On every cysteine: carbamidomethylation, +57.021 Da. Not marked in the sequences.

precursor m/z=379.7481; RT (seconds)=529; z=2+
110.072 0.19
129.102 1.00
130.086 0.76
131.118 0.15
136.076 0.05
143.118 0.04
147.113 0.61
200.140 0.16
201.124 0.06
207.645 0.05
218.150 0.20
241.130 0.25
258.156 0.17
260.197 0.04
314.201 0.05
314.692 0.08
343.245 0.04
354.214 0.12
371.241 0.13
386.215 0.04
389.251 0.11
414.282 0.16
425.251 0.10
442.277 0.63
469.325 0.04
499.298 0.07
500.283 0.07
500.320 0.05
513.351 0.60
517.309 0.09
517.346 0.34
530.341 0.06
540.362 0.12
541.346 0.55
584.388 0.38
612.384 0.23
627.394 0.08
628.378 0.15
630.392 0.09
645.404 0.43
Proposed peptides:
* TRLAVAK, 99%
PTMs: none
Monoisotopic mass: 757.4810 Da
Mass error: +0.8 ppm
Matched intensity: 72%
Organism: Mus musculus
Peak annotations: 147.113 is y1 | 218.150 is y2 | 258.156 is b2 | 371.241 is b3 | 442.277 is b4 | 541.346 is b5 | 612.384 is b6 | 129.102 is y1-H2O | 130.086 is y1-NH3 | 200.140 is y2-H2O | 201.124 is y2-NH3 | 241.130 is b2-NH3 | 354.214 is b3-NH3 | 425.251 is b4-NH3 | 343.245 is a3 | 414.282 is a4 | 513.351 is a5 | 584.388 is a6

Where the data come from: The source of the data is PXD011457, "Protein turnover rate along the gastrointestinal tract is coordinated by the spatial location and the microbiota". The sample was sourced from Mus musculus. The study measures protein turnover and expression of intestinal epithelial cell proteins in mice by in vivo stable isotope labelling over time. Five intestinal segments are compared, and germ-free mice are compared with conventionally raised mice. Recorded for this sample: fraction: SAX fraction pH 11. Digested with trypsin. Which fragmentation method? HCD.